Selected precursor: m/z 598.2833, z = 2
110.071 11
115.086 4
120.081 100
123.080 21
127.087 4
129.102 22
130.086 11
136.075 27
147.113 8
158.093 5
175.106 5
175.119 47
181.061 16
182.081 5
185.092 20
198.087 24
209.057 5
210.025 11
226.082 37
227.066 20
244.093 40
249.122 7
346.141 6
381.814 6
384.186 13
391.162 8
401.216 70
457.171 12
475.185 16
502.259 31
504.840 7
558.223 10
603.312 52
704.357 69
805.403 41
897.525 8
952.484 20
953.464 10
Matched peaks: 175.119 is y1+, 401.216 is y3+, 502.259 is y4+, 603.312 is y5+, 704.357 is y6+, 805.403 is y7+, 952.484 is y8+, 244.093 is b2+, 391.162 is b3+, 158.093 is y1-NH3+, 384.186 is y3-NH3+, 226.082 is b2-H2O+, 227.066 is b2-NH3+, 475.185 is b4-NH3+, 249.122 is int(FT), 120.081 is F immonium
Peptide call: QDFTTTTPER (99%)
Formula: C50H78N14O20
Theoretical neutral mass: 1194.5517 Da
Error: +0.3 ppm
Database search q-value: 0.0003
Precursor neutral mass: 1194.552 Da

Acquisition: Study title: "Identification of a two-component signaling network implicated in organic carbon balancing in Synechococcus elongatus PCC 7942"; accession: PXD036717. The sample was prepared from Synechococcus elongatus PCC 7942 = FACHB-805. Sample details: strain: PCC 7942; material: cells; genotype: sucrose export strain (CscB-SPS); extract: streptavidin-enriched biotinylated proteins; comparison: RpaA-APEX2 bait versus parent strain without fusion. Digestion: trypsin. What were the spectra measured on? Q Exactive. Note that fragments of known charge are reported as if singly charged.